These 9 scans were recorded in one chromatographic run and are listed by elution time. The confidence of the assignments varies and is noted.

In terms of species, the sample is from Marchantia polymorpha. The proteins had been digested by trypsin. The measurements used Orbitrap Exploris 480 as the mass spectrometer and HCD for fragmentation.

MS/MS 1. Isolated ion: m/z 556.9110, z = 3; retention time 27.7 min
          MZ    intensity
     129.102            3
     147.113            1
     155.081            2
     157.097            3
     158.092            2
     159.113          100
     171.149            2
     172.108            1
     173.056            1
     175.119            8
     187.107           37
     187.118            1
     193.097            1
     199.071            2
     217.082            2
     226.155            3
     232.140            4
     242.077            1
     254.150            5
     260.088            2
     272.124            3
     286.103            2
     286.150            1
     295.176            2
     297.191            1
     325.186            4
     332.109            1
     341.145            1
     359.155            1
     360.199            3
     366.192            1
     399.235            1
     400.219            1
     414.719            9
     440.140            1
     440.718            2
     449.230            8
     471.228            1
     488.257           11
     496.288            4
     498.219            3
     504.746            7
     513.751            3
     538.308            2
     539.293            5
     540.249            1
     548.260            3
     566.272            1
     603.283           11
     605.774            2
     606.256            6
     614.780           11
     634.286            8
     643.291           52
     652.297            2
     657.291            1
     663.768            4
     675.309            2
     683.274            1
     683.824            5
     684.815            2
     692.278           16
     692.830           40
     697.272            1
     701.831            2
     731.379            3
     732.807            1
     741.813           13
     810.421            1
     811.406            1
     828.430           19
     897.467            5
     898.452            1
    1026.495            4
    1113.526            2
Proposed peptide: SVVGDSES[+79.9663]PKDQQGR 99%
Residues whose order the peaks leave open: S1-V2, S6-E7
Identified fragments: 175.119 y1, 232.140 y2, 360.199 y3, 488.257 y4, 603.283 y5, 731.379 y6, 366.192 y6^2, 828.430 y7, 414.719 y7^2, 498.219 y8^2, 606.256 y10^2, 663.768 y11^2, 692.278 y12^2, 741.813 y13^2, 187.107 b2, 158.092 y1-NH3, 471.228 y4-NH3, 810.421 y7-H2O, 811.406 y7-NH3, 449.230 y8-H3PO4^2, 1026.495 y9-H3PO4, 513.751 y9-H3PO4^2, 1113.526 y10-H3PO4, 614.780 y11-H3PO4^2, 643.291 y12-H3PO4^2, 683.274 y12-H2O^2, 692.830 y13-H3PO4^2, 732.807 y13-H2O^2, 325.186 b4-H2O, 159.113 a2, 129.102 internal-VG-CO, 157.097 internal-VG, 173.056 internal-GD, 199.071 internal-SE-H2O, 217.082 internal-SE, 226.155 internal-PK, 242.077 internal-GDS-H2O, 260.088 internal-GDS, 272.124 internal-VGD, 332.109 internal-DSE, 359.155 internal-VGDS

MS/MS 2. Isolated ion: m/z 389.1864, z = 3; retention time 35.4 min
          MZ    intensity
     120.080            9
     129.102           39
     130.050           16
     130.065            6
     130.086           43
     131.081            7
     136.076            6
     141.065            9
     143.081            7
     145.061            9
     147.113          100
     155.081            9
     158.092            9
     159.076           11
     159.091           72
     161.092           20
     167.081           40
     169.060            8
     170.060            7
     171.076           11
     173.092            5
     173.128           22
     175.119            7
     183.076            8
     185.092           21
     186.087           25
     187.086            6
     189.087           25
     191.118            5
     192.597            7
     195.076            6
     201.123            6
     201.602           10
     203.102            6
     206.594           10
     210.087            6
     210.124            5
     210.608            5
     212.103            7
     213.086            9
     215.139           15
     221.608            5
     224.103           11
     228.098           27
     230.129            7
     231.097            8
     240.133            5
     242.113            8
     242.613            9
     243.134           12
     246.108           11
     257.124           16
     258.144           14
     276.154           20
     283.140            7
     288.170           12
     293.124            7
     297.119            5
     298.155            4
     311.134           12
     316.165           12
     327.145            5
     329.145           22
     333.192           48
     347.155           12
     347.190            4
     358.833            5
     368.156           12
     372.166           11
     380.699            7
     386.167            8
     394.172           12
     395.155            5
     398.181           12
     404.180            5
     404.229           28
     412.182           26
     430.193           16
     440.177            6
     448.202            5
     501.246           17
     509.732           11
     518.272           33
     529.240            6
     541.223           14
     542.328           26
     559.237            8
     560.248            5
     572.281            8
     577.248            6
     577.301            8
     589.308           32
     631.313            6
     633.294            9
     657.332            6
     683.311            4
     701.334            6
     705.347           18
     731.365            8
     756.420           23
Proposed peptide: TSGTTEANAWK 99%
Residues whose order the peaks leave open: T1-S2
Identified fragments: 147.113 y1, 333.192 y2, 404.229 y3, 518.272 y4, 589.308 y5, 189.087 b2, 246.108 b3, 347.155 b4, 448.202 b5, 577.248 b6, 129.102 y1-H2O, 130.086 y1-NH3, 316.165 y2-NH3, 501.246 y4-NH3, 572.281 y5-NH3, 171.076 b2-H2O, 228.098 b3-H2O, 329.145 b4-H2O, 430.193 b5-H2O, 559.237 b6-H2O, 161.092 a2, 131.081 internal-GT-CO, 141.065 internal-GT-H2O, 145.061 internal-SG, 158.092 internal-AN-CO, 159.076 internal-GT, 185.092 internal-TT-H2O, 186.087 internal-AN, 203.102 internal-TT, 213.086 internal-TE-H2O, 231.097 internal-TE, 257.124 internal-ANA, 372.166 internal-NAW, 386.167 internal-EANA, 159.091 Imm-W

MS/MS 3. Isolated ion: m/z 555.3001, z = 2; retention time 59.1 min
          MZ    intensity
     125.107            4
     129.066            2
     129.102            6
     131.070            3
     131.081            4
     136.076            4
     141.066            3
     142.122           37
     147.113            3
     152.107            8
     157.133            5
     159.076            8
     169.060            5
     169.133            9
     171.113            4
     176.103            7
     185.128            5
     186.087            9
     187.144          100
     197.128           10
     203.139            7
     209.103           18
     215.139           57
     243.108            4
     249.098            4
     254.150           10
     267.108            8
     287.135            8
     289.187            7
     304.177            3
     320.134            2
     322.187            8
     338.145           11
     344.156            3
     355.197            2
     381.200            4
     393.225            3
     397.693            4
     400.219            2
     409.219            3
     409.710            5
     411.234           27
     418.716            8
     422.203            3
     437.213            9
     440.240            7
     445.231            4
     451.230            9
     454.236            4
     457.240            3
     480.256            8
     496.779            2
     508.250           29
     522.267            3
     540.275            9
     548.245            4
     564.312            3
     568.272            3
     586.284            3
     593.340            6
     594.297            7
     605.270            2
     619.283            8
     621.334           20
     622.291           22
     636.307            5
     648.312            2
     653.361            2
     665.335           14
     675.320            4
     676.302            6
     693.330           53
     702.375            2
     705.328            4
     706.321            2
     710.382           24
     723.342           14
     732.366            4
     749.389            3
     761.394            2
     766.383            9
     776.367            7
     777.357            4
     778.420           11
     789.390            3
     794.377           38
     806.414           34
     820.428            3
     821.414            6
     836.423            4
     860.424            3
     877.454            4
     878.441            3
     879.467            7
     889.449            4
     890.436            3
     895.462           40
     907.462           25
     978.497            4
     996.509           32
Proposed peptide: ITGQGLEHAIA 99%
Residues whose order the peaks leave open: G3-Q4, I10-A11
Identified fragments: 203.139 y2, 411.234 y4, 540.275 y5, 653.361 y6, 710.382 y7, 895.462 y9, 996.509 y10, 215.139 b2, 400.219 b4, 457.240 b5, 836.423 b8, 418.716 b8^2, 907.462 b9, 454.236 b9^2, 185.128 y2-H2O, 393.225 y4-H2O, 522.267 y5-H2O, 820.428 y8-H2O, 821.414 y8-NH3, 877.454 y9-H2O, 878.441 y9-NH3, 978.497 y10-H2O, 197.128 b2-H2O, 254.150 b3-H2O, 409.710 b8-H2O^2, 889.449 b9-H2O, 890.436 b9-NH3, 445.231 b9-H2O^2, 187.144 a2, 879.467 a9, 131.081 internal-TG-CO, 141.066 internal-TG-H2O, 159.076 internal-TG, 171.113 internal-GL, 186.087 internal-GQ, 209.103 internal-HA, 243.108 internal-GQG, 249.098 internal-EH-H2O, 267.108 internal-EH, 287.135 internal-TGQ, 320.134 internal-EHA-H2O, 322.187 internal-HAI, 338.145 internal-EHA, 344.156 internal-TGQG, 437.213 internal-GLEH, 451.230 internal-LEHA

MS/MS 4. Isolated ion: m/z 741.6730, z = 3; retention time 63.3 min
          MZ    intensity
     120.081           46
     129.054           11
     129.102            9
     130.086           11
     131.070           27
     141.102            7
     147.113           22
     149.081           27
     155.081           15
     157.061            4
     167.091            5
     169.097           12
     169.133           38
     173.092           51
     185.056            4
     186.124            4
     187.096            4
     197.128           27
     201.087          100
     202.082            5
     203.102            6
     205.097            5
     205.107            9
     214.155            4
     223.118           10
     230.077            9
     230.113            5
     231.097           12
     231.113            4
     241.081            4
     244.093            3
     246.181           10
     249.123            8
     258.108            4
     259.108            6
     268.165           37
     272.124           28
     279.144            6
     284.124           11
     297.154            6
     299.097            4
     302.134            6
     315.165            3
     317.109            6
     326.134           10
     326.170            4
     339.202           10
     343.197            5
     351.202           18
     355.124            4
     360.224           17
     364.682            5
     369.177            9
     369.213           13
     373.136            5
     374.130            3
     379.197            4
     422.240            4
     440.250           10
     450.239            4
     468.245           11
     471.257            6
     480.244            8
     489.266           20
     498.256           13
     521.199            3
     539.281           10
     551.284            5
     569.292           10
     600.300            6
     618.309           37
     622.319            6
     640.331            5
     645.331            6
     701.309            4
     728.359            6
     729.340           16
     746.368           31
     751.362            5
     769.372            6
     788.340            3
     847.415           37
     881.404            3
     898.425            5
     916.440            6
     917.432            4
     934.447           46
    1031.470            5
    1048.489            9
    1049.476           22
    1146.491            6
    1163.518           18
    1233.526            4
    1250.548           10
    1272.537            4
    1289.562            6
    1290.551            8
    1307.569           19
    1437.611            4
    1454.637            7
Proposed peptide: AEAPVATEFGSNN[+0.9840]STQEENVK 80%; alternatively AEAPVATEFGSN[+0.9840]NSTQEENVK 15%
Localization is not certain.
Identified fragments, assuming the first: 147.113 y1, 246.181 y2, 360.224 y3, 489.266 y4, 618.309 y5, 746.368 y6, 847.415 y7, 934.447 y8, 1049.476 y9, 1163.518 y10, 1250.548 y11, 1307.569 y12, 1454.637 y13, 201.087 b2, 272.124 b3, 369.177 b4, 468.245 b5, 539.281 b6, 640.331 b7, 769.372 b8, 916.440 b9, 1289.562 b13, 129.102 y1-H2O, 130.086 y1-NH3, 343.197 y3-NH3, 471.257 y4-H2O, 600.300 y5-H2O, 728.359 y6-H2O, 729.340 y6-NH3, 364.682 y6-H2O^2, 1031.470 y9-H2O, 1146.491 y10-NH3, 1233.526 y11-NH3, 1290.551 y12-NH3, 1437.611 y13-NH3, 622.319 b7-H2O, 751.362 b8-H2O, 898.425 b9-H2O, 1272.537 b13-NH3, 173.092 a2, 440.250 a5, 141.102 internal-AP-CO, 169.097 internal-AP, 169.133 internal-PV-CO, 197.128 internal-PV, 202.082 internal-SN, 203.102 internal-TE-CO, 205.097 internal-FG, 230.077 internal-NN[+0.9840], 230.113 internal-TQ, 231.097 internal-TE, 244.093 internal-EN, 258.108 internal-QE, 268.165 internal-APV, 284.124 internal-ATE-H2O, 299.097 internal-SNN[+0.9840]-H2O, 302.134 internal-ATE, 317.109 internal-SNN[+0.9840], 339.202 internal-APVA, 355.124 internal-EEN-H2O, 369.213 internal-PVAT, 373.136 internal-EEN, 374.130 internal-GSNN[+0.9840], 498.256 internal-PVATE, 120.081 Imm-F

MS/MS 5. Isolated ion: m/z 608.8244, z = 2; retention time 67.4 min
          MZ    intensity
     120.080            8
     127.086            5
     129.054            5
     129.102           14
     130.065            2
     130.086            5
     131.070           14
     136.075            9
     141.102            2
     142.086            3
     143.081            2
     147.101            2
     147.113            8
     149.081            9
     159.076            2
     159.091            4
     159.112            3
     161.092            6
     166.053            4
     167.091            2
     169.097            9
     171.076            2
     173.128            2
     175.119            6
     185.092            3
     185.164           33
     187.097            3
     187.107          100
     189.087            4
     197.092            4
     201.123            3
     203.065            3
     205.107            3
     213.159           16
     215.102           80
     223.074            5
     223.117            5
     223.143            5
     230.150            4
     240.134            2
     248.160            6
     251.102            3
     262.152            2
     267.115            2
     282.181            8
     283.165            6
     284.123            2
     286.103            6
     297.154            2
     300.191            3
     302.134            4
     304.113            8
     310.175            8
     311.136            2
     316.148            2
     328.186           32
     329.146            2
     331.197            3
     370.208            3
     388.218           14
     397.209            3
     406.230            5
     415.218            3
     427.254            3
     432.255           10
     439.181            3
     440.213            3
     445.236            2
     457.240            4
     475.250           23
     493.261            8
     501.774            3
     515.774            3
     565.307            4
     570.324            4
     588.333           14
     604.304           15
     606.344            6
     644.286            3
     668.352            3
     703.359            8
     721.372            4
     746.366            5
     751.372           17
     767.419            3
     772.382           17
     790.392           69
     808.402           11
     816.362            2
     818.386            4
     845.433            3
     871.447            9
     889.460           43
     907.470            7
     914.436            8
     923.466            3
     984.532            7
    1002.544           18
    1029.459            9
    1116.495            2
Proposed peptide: no peptide assigned

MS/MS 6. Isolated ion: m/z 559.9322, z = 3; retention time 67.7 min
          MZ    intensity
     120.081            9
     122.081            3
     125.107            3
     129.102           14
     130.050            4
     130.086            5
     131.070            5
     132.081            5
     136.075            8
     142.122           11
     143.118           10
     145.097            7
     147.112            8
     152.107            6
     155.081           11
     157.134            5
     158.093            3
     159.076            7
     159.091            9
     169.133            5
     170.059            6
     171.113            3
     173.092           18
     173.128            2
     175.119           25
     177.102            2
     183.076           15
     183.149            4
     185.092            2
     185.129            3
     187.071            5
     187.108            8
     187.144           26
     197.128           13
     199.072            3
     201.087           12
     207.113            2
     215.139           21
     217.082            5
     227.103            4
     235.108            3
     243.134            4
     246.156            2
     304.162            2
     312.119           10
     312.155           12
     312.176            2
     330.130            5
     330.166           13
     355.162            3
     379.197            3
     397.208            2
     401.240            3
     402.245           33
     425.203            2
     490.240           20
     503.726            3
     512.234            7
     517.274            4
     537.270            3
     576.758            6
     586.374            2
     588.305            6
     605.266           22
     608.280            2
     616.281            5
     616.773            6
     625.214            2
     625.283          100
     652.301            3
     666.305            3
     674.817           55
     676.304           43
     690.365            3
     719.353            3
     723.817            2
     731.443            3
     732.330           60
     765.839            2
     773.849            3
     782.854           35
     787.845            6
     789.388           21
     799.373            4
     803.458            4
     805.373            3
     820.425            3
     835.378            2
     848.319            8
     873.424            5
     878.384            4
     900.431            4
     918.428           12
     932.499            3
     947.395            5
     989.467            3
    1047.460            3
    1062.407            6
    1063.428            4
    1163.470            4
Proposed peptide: LTDVPEQPGMADGGLR + a sodium ion in place of a proton (+21.982 Da) (site open) 90%
Identified fragments: 175.119 y1, 402.245 y4, 517.274 y5, 588.305 y6, 719.353 y7, 873.424 y9, 576.758 y11^2, 625.283 y12^2, 674.817 y13^2, 732.330 y14^2, 782.854 y15^2, 215.139 b2, 330.166 b3, 805.373 b7, 158.093 y1-NH3, 616.281 y12-H2O^2, 616.773 y12-NH3^2, 666.305 y13-NH3^2, 723.817 y14-NH3^2, 773.849 y15-H2O^2, 197.128 b2-H2O, 312.155 b3-H2O, 187.144 a2, 143.118 internal-GL-CO, 155.081 internal-PG, 159.076 internal-AD-CO, 171.113 internal-GL, 187.071 internal-AD, 199.072 internal-TD-H2O, 217.082 internal-TD

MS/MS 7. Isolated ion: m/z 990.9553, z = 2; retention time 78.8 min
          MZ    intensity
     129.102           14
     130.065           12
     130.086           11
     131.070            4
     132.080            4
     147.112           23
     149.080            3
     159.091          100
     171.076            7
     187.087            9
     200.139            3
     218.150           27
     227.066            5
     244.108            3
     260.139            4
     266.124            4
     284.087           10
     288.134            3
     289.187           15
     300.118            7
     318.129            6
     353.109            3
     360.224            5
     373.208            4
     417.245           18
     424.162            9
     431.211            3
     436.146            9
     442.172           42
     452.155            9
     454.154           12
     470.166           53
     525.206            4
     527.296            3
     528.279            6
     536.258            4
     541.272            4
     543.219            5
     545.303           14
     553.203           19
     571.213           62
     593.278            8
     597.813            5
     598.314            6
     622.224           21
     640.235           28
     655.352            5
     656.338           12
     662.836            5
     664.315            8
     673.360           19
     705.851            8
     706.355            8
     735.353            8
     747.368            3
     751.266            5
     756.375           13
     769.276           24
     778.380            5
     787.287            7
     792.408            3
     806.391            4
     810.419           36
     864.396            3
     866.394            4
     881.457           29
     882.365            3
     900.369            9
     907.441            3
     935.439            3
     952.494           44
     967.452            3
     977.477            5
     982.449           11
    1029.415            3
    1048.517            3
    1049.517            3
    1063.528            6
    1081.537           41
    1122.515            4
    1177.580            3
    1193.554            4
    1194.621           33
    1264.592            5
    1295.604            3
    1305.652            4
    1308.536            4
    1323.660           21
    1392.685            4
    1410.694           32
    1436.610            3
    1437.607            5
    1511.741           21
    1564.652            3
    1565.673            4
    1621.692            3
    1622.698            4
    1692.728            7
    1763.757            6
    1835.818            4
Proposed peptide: EN[-17.0265]GWTSELEAAHQQGAAAK 70%
Identified fragments: 147.112 y1, 218.150 y2, 289.187 y3, 360.224 y4, 417.245 y5, 545.303 y6, 673.360 y7, 810.419 y8, 881.457 y9, 952.494 y10, 1081.537 y11, 541.272 y11^2, 1194.621 y12, 597.813 y12^2, 1323.660 y13, 1410.694 y14, 705.851 y14^2, 1511.741 y15, 756.375 y15^2, 227.066 b2, 284.087 b3, 470.166 b4, 571.213 b5, 787.287 b7, 900.369 b8, 1029.415 b9, 1308.536 b12, 1436.610 b13, 1564.652 b14, 1621.692 b15, 1692.728 b16, 1763.757 b17, 129.102 y1-H2O, 130.086 y1-NH3, 200.139 y2-H2O, 528.279 y6-NH3, 656.338 y7-NH3, 1063.528 y11-H2O, 1305.652 y13-H2O, 1392.685 y14-H2O, 747.368 y15-H2O^2, 452.155 b4-H2O, 553.203 b5-H2O, 640.235 b6-H2O, 769.276 b7-H2O, 882.365 b8-H2O, 442.172 a4, 543.219 a5, 982.449 precursor-NH3^2, 244.108 internal-GW, 260.139 internal-WT-CO, 266.124 internal-HQ, 288.134 internal-WT, 300.118 internal-TSE-H2O, 318.129 internal-TSE, 431.211 internal-TSEL, 159.091 Imm-W, 598.314 y12^2 M+1, 706.355 y14^2 M+1, 1437.607 b13 M+1, 1622.698 b15 M+1

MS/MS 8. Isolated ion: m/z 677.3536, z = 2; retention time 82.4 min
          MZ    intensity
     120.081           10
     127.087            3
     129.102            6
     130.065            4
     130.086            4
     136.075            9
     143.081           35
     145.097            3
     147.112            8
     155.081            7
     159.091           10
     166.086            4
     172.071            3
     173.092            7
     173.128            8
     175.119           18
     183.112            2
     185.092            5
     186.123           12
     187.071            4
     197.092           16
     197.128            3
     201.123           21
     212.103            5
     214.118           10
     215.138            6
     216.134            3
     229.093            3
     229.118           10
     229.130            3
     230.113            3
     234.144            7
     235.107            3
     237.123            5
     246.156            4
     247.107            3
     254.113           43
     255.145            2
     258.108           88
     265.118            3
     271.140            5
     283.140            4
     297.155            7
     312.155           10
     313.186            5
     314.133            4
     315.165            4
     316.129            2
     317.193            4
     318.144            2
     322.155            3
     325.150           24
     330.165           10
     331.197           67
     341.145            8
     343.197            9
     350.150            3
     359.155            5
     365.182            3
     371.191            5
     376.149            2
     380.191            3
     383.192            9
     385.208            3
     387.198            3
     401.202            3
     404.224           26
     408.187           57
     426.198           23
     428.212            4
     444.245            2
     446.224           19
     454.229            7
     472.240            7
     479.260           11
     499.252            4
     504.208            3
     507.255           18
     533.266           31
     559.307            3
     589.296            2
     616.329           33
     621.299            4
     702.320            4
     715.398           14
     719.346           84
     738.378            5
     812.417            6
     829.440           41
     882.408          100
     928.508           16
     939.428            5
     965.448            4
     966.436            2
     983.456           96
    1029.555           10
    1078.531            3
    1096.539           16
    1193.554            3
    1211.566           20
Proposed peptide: not identified

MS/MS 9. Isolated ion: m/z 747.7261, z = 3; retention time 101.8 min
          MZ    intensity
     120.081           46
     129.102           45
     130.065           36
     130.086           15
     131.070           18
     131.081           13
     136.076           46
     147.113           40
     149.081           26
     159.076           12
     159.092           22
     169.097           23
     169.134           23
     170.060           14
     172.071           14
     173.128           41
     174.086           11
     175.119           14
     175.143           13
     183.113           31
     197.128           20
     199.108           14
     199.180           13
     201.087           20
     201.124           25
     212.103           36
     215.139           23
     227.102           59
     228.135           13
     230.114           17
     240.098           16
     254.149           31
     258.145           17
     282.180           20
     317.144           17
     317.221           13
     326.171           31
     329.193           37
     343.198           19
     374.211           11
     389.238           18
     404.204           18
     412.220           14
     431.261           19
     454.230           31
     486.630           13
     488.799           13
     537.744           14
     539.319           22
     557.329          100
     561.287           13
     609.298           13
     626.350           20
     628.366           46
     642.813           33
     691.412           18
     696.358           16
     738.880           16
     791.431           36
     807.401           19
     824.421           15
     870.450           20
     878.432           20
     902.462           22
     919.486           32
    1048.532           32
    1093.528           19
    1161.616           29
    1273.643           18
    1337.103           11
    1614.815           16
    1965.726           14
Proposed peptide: LSAASPVPEVQ[+0.9840]LEQYAPALEK 80%; alternatively LSAASPVPEVQLEQYAPALEK isolated at M+1 10%
Deamidation and a 13C precursor both add about 1 Da.
Identified fragments, assuming the first: 147.113 y1, 389.238 y3, 557.329 y5, 628.366 y6, 791.431 y7, 919.486 y8, 1048.532 y9, 1161.616 y10, 201.124 b2, 343.198 b4, 626.350 b7, 129.102 y1-H2O, 130.086 y1-NH3, 258.145 y2-H2O, 539.319 y5-H2O, 902.462 y8-NH3, 1273.643 y11-NH3, 183.113 b2-H2O, 254.149 b3-H2O, 412.220 b5-H2O, 173.128 a2, 212.103 internal-SAA-H2O, 230.114 internal-SAA, 282.180 internal-PAL, 317.144 internal-SAAS, 326.171 internal-VPE, 136.076 Imm-Y